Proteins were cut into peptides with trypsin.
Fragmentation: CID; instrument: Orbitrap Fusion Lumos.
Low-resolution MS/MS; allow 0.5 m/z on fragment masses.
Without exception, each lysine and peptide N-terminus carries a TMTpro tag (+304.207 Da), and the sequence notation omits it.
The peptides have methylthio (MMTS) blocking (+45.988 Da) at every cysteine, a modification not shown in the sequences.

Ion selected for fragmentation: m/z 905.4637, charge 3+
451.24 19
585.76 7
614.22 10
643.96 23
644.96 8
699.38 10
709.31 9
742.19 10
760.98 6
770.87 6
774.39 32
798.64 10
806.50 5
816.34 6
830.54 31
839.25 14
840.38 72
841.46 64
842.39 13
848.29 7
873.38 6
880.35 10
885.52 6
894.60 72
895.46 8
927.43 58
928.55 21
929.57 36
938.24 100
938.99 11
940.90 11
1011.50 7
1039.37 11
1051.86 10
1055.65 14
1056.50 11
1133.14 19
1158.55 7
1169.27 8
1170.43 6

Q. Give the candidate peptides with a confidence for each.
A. HQELQAM[+15.9949]QMELQSPEYK
Reliability: strong
Not ruled out: HQELQAMQM[+15.9949]ELQSPEYK, very weak
The doubt is over which residue is modified.

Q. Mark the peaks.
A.
mz,ion
451.24,y1
614.22,y2
840.38,y4
927.43,y5
1055.65,y6
699.38,b3
1011.50,b6
1158.55,b7
643.96,b8(2+)
709.31,b9(2+)
830.54,b11(2+)
894.60,b12(2+)
938.24,b13(2+)
885.52,b12-18(2+)
928.55,y5+i
1056.50,y6+i

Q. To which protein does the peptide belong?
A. ALK tyrosine kinase receptor (ALK, Q9UM73), residues 1063 to 1079.

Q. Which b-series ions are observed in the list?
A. b3, b6, b7, b8, b9, b11, b12 and b13.

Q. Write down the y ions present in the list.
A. y1, y2, y4, y5 and y6.

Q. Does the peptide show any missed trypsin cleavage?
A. No missed cleavages.